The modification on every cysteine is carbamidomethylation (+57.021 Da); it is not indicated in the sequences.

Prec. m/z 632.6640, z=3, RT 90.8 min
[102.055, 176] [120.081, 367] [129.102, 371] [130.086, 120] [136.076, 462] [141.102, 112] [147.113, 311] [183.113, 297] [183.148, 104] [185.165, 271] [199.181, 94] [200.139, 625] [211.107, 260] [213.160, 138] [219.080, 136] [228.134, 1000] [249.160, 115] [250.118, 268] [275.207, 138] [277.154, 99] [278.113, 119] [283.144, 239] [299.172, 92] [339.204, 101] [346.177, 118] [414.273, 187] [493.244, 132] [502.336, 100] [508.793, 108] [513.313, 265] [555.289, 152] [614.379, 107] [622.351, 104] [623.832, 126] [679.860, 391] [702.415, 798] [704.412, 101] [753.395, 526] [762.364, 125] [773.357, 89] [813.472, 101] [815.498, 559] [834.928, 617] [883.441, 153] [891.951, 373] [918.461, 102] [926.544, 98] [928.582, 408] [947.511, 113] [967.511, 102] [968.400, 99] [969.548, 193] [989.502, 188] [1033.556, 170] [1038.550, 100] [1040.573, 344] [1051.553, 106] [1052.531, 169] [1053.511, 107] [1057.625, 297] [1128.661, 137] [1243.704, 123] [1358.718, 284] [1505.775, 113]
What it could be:
1. INYFDDAELIAEQVKK: 99%
Mods: none; Elemental formula: C86H134N20O28; Calculated mass: 1894.9676 Da; Intensity explained: 63%; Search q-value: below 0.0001; From protein: Tryptophan--tRNA ligase (HMPREF2531_00559, A0A139LT57); Location: 345-360; Measured neutral mass: 1894.970 Da
Assigned peaks:
[102.055, 176] [imm(E)] [120.081, 367] [imm(F)] [129.102, 371] [y1-H2O] [130.086, 120] [y1-NH3] [136.076, 462] [imm(Y)] [141.102, 112] [unknown] [147.113, 311] [y1] [183.113, 297] [unknown] [183.148, 104] [unknown] [185.165, 271] [unknown] [199.181, 94] [unknown] [200.139, 625] [a2] [211.107, 260] [b2-NH3] [213.160, 138] [unknown] [219.080, 136] [unknown] [228.134, 1000] [b2] [249.160, 115] [unknown] [250.118, 268] [internal NY-CO] [275.207, 138] [y2] [277.154, 99] [unknown] [278.113, 119] [internal NY] [283.144, 239] [unknown] [299.172, 92] [unknown] [339.204, 101] [unknown] [346.177, 118] [unknown] [414.273, 187] [unknown] [493.244, 132] [unknown] [502.336, 100] [y4] [508.793, 108] [unknown] [513.313, 265] [unknown] [555.289, 152] [unknown] [614.379, 107] [unknown] [622.351, 104] [y11²⁺] [623.832, 126] [unknown] [679.860, 391] [y12²⁺] [702.415, 798] [y6] [704.412, 101] [unknown] [753.395, 526] [y13²⁺] [762.364, 125] [unknown] [773.357, 89] [unknown] [813.472, 101] [unknown] [815.498, 559] [y7] [834.928, 617] [y14²⁺] [883.441, 153] [y15-NH3²⁺] [891.951, 373] [y15²⁺] [918.461, 102] [unknown] [926.544, 98] [unknown] [928.582, 408] [y8] [947.511, 113] [unknown] [967.511, 102] [unknown] [968.400, 99] [b8] [969.548, 193] [unknown] [989.502, 188] [unknown] [1033.556, 170] [unknown] [1038.550, 100] [unknown] [1040.573, 344] [unknown] [1051.553, 106] [unknown] [1052.531, 169] [unknown] [1053.511, 107] [unknown] [1057.625, 297] [y9] [1128.661, 137] [y10] [1243.704, 123] [unknown] [1358.718, 284] [y12] [1505.775, 113] [y13]

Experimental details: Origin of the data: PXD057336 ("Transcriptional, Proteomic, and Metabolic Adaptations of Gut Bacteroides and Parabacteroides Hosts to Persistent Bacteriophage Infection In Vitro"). The proteins had been digested by trypsin. Tandem mass spectra were obtained on Orbitrap Exploris 480 by means of HCD fragmentation.